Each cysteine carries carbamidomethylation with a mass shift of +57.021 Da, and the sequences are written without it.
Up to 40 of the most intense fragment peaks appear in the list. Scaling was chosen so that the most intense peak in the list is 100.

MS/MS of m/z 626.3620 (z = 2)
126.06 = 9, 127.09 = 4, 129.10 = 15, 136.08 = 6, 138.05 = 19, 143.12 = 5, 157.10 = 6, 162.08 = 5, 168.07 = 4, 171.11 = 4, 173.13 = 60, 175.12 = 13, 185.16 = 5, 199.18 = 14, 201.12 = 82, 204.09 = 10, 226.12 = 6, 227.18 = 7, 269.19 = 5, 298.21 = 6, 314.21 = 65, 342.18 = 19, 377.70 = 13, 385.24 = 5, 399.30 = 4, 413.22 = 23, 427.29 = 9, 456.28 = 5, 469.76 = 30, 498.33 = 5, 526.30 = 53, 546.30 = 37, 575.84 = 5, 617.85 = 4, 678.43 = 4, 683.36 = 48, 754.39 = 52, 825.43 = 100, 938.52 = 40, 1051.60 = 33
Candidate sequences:
1) TVLIAAHGNSLR - 0.99
Formula: C54H94N18O16; Monoisotopic mass: 1250.7095 Da; Mass error: -0.1 ppm; Intensity explained: 86%; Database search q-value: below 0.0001; Stretches of unproven order: G8-L11
Annotated peaks:
| m/z | ion |
|---|---|
| 175.12 | y1 |
| 546.30 | y5 |
| 683.36 | y6 |
| 342.18 | y6 2+ |
| 754.39 | y7 |
| 377.70 | y7 2+ |
| 825.43 | y8 |
| 413.22 | y8 2+ |
| 938.52 | y9 |
| 469.76 | y9 2+ |
| 1051.60 | y10 |
| 526.30 | y10 2+ |
| 575.84 | y11 2+ |
| 201.12 | b2 |
| 314.21 | b3 |
| 427.29 | b4 |
| 498.33 | b5 |
| 173.13 | a2 |
| 399.30 | a4 |
| 617.85 | prec-NH3 2+ |
| 199.18 | internal LI-CO |
| 227.18 | internal LI |
| 298.21 | internal LIA |

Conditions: Label-free metaproteomics of stool microbes from healthy volunteers and ulcerative colitis patients, run in parallel with 16S rRNA sequencing, to find proteins differing between the groups. A subset of samples was also enriched with a biotinylated fluorophosphonate probe to profile active serine hydrolases. Sample conditions: organism: human gut microbiota; material: fecal microbes (stool). Enzyme used for proteolysis: trypsin. These are HCD spectra acquired on Orbitrap Fusion.